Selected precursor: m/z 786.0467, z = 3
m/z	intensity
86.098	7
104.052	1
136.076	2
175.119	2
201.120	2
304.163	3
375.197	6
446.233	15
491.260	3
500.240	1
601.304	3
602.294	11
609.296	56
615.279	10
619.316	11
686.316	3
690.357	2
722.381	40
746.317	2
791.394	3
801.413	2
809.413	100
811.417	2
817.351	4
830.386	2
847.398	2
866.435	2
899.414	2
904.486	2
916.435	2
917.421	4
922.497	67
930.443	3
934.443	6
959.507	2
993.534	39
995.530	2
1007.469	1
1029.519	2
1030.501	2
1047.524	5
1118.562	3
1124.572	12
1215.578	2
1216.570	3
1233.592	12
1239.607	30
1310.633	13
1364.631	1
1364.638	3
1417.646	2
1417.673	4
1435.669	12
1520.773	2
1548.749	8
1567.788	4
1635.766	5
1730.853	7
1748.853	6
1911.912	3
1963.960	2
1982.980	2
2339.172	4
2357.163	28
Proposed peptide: [Gln->pyro-Glu]-QKQYAPMSIADM[Oxidation]ALSLYAAER, probability 75% or [Gln->pyro-Glu]-QKQYAPM[Oxidation]SIADMALSLYAAER, probability 25%
Same sequence; the site is what is uncertain.
From protein: ATP synthase subunit alpha (atpA, C3K1E8)
Position in protein: 434-454
Taxon: Pseudomonas fluorescens
Measured neutral mass: 2355.118 Da
Matched peaks (best match):
ion	m/z
imm L/I	86.098
imm M	104.052
imm Y	136.076
y1	175.119
y2	304.163
y3	375.197
y4	446.233
int KQYA	491.260
b5	602.294
y5	609.296
int PMSIAD	615.279
y6	722.381
y7-H2O	791.394
y7	809.413
b7	830.386
b8-H2O	899.414
y8-H2O	904.486
b8	917.421
y8	922.497
y9	993.534
b9	1030.501
b11	1216.570

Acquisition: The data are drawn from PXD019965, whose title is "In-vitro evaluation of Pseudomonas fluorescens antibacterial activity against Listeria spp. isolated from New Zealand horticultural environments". The sample was taken from Pseudomonas fluorescens. The sample: material: cells; medium: BHI broth; time: 24 h growth; extract: whole-cell lysate, tryptic digest. Enzyme used for proteolysis: trypsin. Instrument for these spectra: TripleTOF 6600.